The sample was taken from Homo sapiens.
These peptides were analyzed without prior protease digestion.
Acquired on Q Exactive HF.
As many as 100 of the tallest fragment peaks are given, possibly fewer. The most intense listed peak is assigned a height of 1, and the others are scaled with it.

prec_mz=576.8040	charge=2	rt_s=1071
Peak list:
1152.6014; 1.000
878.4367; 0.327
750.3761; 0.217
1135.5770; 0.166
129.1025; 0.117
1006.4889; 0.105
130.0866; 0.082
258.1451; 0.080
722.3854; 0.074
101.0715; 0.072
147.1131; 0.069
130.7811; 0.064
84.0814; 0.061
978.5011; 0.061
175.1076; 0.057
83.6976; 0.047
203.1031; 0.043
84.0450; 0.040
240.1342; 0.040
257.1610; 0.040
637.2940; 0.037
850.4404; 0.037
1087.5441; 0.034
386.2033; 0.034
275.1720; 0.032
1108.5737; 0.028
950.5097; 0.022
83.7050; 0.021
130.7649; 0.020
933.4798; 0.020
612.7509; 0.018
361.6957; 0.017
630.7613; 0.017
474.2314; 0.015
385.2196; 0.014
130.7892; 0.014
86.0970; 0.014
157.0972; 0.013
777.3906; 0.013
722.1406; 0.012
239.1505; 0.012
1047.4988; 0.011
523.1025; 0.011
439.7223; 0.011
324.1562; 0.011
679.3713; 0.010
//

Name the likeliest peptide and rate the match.
TTDRYIQQK [secure, 99%]

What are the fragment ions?
ion	m/z
imm. Q-NH3	84.0450
imm. K-NH3	84.0814
imm. L/I	86.0970
imm. Q	101.0715
y1-H2O	129.1025
y1-NH3	130.0866
y1	147.1131
a2	175.1076
b2	203.1031
y2-H2O	257.1610
y2-NH3	258.1451
y2	275.1720
y3-H2O	385.2196
y3-NH3	386.2033
b7++	439.7223
b4	474.2314
b5	637.2940
y5	679.3713
a6	722.3854
b6	750.3761
a7	850.4404
b7	878.4367
y7-NH3	933.4798
y7	950.5097
a8	978.5011
b8	1006.4889
p	1152.6014

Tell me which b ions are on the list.
b2, b4, b5, b6, b7 and b8.

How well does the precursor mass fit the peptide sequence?
theoretical_mz=576.8040; error=0.0 ppm.

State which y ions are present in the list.
y1, y2, y5 and y7.

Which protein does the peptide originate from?
Metastasis-associated protein MTA2 (MTA2, O94776), residues 312 to 320.